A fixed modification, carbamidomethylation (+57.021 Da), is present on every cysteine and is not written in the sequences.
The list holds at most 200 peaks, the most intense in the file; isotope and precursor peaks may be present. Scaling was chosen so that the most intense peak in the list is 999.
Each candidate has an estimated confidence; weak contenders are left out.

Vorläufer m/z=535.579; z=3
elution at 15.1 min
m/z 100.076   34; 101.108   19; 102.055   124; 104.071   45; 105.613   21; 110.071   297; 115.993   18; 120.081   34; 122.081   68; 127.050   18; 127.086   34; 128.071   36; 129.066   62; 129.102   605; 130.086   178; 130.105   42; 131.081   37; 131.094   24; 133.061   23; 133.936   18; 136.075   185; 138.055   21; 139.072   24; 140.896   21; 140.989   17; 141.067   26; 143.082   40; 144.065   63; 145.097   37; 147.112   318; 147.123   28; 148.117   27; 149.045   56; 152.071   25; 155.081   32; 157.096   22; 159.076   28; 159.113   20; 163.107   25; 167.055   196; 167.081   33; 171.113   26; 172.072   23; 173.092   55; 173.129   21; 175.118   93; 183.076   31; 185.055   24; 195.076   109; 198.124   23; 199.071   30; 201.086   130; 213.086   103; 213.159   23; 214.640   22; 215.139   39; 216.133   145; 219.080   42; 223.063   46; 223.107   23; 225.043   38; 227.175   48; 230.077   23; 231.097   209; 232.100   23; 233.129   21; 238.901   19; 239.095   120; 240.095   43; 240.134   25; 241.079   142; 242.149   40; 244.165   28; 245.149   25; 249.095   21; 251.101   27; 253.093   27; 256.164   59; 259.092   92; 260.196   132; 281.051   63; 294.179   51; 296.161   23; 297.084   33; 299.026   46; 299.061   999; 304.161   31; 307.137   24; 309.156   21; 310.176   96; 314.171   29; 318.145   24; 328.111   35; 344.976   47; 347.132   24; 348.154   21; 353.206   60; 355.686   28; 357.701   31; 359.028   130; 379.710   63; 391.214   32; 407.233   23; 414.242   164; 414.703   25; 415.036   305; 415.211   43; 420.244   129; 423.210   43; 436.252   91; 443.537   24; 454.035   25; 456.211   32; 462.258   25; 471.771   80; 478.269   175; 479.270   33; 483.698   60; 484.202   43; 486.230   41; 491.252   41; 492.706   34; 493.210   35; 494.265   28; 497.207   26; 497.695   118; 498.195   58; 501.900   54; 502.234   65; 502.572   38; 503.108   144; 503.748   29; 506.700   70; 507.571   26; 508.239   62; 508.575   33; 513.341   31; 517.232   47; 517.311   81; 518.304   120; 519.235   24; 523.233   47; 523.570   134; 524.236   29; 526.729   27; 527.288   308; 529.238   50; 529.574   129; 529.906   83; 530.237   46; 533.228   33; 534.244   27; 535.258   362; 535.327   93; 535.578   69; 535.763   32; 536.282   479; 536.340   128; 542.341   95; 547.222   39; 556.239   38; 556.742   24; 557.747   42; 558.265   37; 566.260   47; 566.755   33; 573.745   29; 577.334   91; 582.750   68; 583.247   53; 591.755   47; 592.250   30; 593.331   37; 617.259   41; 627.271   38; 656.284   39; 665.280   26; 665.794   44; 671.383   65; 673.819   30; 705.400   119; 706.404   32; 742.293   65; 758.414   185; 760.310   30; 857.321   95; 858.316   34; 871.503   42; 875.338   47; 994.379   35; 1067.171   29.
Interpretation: EESKGNDDHVAM[Dioxidation]IK (prob. 90%)
Calculated mass: 1603.7148 Da
Source protein: 14-3-3 domain-containing protein (AXG93_1130s1190, A0A176VJA6)
Protein positions: 76-89
Species: Marchantia polymorpha
Observed mass: 1603.715 Da
Ion assignments:
mz,ion
101.108,imm K
102.055,a1
110.071,imm H
129.102,y1-H2O
130.086,y1-NH3
130.105,y1-H2O isotope
147.112,y1
148.117,y1 isotope
231.097,a2
232.100,a2 isotope
241.079,b2-H2O
259.092,b2
260.196,y2
328.111,b3-H2O
414.703,y7-NH3++
423.210,y7++
456.211,b4-H2O
494.265,y4
497.695,b9-H2O++
498.195,b9-H2O++ isotope
506.700,b9++
529.238,y9-NH3++
529.574,p-H2O+++
529.906,p-H2O+++ isotope
530.237,p-H2O+++ 2nd isotope
535.578,p+++
547.222,b10-H2O++
556.239,b10++
556.742,b10++ isotope
557.747,y10-NH3++
566.260,y10++
582.750,b11-H2O++
583.247,b11-H2O++ isotope
591.755,b11++
593.331,y5
627.271,b6-H2O
673.819,y12++
742.293,b7-H2O
760.310,b7
857.321,b8-H2O
875.338,b8
994.379,b9-H2O

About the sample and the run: The material is from Marchantia polymorpha. Sample details: run type: fraction series; material: thallus with rhizoids; pooled conditions: Tak-1, Tak-2, Mpfer-1, Mpmri-1; extract: strong cation exchange fractionation; fraction: SCX fraction 6. Protein digestion was performed with trypsin. The instrument in this experiment was Q Exactive Plus; ions were fragmented by HCD.